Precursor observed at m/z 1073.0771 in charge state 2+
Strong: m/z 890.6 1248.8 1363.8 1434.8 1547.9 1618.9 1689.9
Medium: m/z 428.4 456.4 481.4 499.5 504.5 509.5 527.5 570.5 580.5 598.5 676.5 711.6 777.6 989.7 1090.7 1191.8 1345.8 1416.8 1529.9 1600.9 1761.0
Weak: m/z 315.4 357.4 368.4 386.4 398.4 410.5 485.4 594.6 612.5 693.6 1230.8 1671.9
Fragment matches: 368.4 -> b4-NH3, 428.4 -> a5, 456.4 -> b5, 499.5 -> a6, 504.5 -> y4, 509.5 -> b6-H2O, 527.5 -> b6, 570.5 -> a7, 580.5 -> b7-H2O, 598.5 -> b7, 676.5 -> y6, 693.6 -> b8-H2O, 711.6 -> b8, 777.6 -> y7, 890.6 -> y8, 989.7 -> y9, 1090.7 -> y10, 1191.8 -> y11, 1230.8 -> y12-H2O, 1248.8 -> y12, 1345.8 -> y13-H2O, 1363.8 -> y13, 1416.8 -> y14-H2O, 1434.8 -> y14, 1529.9 -> y15-H2O, 1547.9 -> y15, 1600.9 -> y16-H2O, 1618.9 -> y16, 1671.9 -> y17-H2O, 1689.9 -> y17, 1761.0 -> y18
Rank 1: LVTAAAALADGTTVLTGDESLR (confident, 99%)
Modified residues: none
Calculated mass: 2144.1325 Da
Precursor mass error: +3.3 ppm
Matched intensity: 93%
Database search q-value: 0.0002
Observed mass: 2144.140 Da

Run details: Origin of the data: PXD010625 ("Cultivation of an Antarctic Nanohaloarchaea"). The sample: run type: fraction series; organism: Candidatus Nanohaloarchaeum antarcticus with Halorubrum lacusprofundi (enrichment co-culture); material: cells (whole cell protein extract); extract: SDS-PAGE gel slice, in-gel trypsin digest; fraction: gel slice 52-95 kDa. Protein cleavage by trypsin. Source instrument: Orbitrap Fusion Lumos. Fragment m/z values are accurate only to about 0.5.